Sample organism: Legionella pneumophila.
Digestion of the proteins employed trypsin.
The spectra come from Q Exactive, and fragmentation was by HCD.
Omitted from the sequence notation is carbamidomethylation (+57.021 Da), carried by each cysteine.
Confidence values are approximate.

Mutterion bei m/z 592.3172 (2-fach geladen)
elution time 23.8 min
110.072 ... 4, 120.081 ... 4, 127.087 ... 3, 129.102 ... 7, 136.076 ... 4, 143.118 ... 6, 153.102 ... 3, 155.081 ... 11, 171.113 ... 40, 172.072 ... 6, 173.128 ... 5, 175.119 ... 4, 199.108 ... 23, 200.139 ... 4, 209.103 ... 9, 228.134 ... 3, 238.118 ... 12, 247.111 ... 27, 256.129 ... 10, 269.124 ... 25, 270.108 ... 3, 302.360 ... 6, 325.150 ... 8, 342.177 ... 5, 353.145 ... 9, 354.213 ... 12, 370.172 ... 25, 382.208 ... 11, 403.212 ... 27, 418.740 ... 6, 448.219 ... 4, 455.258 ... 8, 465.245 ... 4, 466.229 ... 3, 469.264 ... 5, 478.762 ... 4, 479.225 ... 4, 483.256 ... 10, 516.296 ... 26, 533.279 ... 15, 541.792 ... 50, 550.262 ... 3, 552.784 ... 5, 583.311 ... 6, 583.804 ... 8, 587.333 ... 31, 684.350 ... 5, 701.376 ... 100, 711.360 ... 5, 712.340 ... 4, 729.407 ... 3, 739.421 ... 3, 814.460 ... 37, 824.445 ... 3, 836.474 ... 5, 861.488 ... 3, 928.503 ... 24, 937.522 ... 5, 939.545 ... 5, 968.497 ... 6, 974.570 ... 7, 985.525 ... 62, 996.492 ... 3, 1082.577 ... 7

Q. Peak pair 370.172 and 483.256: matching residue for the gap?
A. Measured gap 113.084 versus residue mass 113.084: a match to leucine or isoleucine (L/I).

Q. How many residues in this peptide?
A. Number of residues: 11.

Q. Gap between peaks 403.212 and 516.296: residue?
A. Observed 113.084, residue mass 113.084, matched to leucine or isoleucine (L/I).

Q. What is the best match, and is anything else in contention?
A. TPGNINAIRPM
Confidence: near certain, 99%
Close rivals: none close

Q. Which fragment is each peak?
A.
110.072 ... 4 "none", 120.081 ... 4 "none", 127.087 ... 3 "internal PG-CO", 129.102 ... 7 "none", 136.076 ... 4 "none", 143.118 ... 6 "none", 153.102 ... 3 "none", 155.081 ... 11 "internal PG", 171.113 ... 40 "a2", 172.072 ... 6 "internal GN", 173.128 ... 5 "none", 175.119 ... 4 "none", 199.108 ... 23 "b2", 200.139 ... 4 "none", 209.103 ... 9 "none", 228.134 ... 3 "a3", 238.118 ... 12 "b3-H2O", 247.111 ... 27 "y2", 256.129 ... 10 "b3", 269.124 ... 25 "internal PGN", 270.108 ... 3 "none", 302.360 ... 6 "none", 325.150 ... 8 "none", 342.177 ... 5 "a4", 353.145 ... 9 "b4-NH3", 354.213 ... 12 "none", 370.172 ... 25 "b4", 382.208 ... 11 "internal PGNI", 403.212 ... 27 "y3", 418.740 ... 6 "none", 448.219 ... 4 "none", 455.258 ... 8 "a5", 465.245 ... 4 "b5-H2O", 466.229 ... 3 "b5-NH3", 469.264 ... 5 "b9^2", 478.762 ... 4 "none", 479.225 ... 4 "none", 483.256 ... 10 "b5", 516.296 ... 26 "y4", 533.279 ... 15 "y10-NH3^2", 541.792 ... 50 "y10^2", 550.262 ... 3 "none", 552.784 ... 5 "none", 583.311 ... 6 "parent-H2O^2", 583.804 ... 8 "parent-NH3^2", 587.333 ... 31 "y5", 684.350 ... 5 "y6-NH3", 701.376 ... 100 "y6", 711.360 ... 5 "none", 712.340 ... 4 "none", 729.407 ... 3 "none", 739.421 ... 3 "none", 814.460 ... 37 "y7", 824.445 ... 3 "none", 836.474 ... 5 "none", 861.488 ... 3 "none", 928.503 ... 24 "y8", 937.522 ... 5 "b9", 939.545 ... 5 "none", 968.497 ... 6 "y9-NH3", 974.570 ... 7 "none", 985.525 ... 62 "y9", 996.492 ... 3 "none", 1082.577 ... 7 "y10"

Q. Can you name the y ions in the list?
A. y2, y3, y4, y5, y6, y7, y8, y9 and y10.